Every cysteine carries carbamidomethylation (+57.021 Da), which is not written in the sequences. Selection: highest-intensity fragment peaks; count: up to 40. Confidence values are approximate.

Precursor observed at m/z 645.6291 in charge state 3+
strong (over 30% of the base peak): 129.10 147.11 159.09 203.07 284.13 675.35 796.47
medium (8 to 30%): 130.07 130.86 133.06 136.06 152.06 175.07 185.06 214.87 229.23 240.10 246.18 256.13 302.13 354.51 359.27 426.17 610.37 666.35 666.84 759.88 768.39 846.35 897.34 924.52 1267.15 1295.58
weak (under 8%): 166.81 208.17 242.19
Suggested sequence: DSVWGS[+79.9663]GGGQQSVNHLVK
Confidence: 0.99
Modifications: phosphorylation on S6 | Molecular formula: C79H124N25O30P | Precursor mass error: -1.5 ppm | Explained intensity: 67% | Bonds covered: 8 of 17 | Source protein: Programmed cell death protein 4 (PDCD4, Q53EL6) | Order not shown by the fragments: D1-S2, W4-Q10, S12-V13, N14-H15
Peak identities: y14-H3PO4++ 675.35, immonium W 159.09, y1 147.11, b3-H2O 284.13, y7 796.47, y1-H2O 129.10, b2 203.07, y5 610.37, y3 359.27, y8 924.52, y2 246.18, a2 175.07, y15-H3PO4++ 768.39, b2-H2O 185.06, b3 302.13

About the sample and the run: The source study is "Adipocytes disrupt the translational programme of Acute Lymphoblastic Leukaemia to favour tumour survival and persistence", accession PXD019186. The sample material stems from Homo sapiens. Recorded for this sample: strain: Nalm-6; material: leukaemia cells isolated from co-culture; health: acute lymphoblastic leukaemia; medium: RPMI 1640 with 10% FBS; extract: phosphopeptides (TiO2 enrichment). Peptides were produced with trypsin as the protease. The mass spectrometer was Q Exactive.